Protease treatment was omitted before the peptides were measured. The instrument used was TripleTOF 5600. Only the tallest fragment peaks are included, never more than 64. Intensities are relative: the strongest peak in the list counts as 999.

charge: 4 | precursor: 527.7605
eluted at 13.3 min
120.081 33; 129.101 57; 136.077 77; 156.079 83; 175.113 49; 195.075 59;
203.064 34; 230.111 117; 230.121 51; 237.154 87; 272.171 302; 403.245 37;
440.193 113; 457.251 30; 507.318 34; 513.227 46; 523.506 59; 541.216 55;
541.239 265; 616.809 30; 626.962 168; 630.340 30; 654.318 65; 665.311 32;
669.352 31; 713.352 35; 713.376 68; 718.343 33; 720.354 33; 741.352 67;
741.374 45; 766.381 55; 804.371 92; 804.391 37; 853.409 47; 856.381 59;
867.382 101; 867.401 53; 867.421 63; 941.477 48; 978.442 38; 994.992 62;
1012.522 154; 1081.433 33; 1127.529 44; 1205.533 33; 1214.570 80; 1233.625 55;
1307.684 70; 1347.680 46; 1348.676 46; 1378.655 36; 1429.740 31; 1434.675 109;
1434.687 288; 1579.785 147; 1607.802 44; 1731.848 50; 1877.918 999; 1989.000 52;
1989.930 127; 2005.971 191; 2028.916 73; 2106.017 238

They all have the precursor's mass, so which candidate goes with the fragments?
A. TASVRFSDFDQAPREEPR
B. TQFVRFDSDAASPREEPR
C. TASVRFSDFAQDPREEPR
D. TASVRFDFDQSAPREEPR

Choice B, TQFVRFDSDAASPREEPR.

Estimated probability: 0.99
What each peak is: 120.081: imm F, 175.113: y1+, 230.111: b2+, 272.171: y2+, 403.245: int. FVR, 513.227: y4-NH3+, 523.506: parent-NH3++++, 626.962: y16+++, 654.318: b12-H2O++, 665.311: y12++, 669.352: y5-NH3+, 766.381: y6-NH3+, 853.409: y7-NH3+, 941.477: y8+, 994.992: y17-H2O++, 1012.522: y9+, 1127.529: y10+, 1214.570: y11+, 1731.848: y15+, 1989.000: y17-H2O+, 1989.930: y17-NH3+